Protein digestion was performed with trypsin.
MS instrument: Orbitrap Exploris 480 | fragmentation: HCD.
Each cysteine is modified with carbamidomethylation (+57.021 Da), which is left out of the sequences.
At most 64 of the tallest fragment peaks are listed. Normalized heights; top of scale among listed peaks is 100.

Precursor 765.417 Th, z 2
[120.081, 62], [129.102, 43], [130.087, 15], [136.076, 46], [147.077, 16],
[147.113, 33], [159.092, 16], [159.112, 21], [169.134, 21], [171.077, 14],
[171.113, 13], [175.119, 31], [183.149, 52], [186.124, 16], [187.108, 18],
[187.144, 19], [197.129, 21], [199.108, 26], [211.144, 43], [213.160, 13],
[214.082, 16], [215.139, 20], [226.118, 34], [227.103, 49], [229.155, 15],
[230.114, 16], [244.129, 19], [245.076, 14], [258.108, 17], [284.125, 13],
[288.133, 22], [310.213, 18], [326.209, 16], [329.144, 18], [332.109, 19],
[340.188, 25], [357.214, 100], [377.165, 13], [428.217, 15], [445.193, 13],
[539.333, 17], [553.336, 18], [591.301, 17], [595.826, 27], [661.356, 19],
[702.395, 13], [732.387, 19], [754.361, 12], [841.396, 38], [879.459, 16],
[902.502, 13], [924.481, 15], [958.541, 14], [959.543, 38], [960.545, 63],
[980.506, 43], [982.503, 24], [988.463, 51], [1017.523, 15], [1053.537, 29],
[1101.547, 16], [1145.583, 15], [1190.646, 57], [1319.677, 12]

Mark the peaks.
120.081,F immonium
1190.646,y11
183.149,a2
980.506,y9
129.102,y1-18
211.144,b2
147.113,y1
595.826,y11(2+)
340.188,b3
732.387,y7
661.356,y6
879.459,y8
130.087,y1-17
1319.677,y12

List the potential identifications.
IPEPLTFANTGELK
Posterior probability: 0.99
Could also be: none found

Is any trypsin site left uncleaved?
It has none.

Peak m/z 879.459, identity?
At m/z 879.459: y8, corresponding to the last 8 residues (FANTGELK), charge 1+.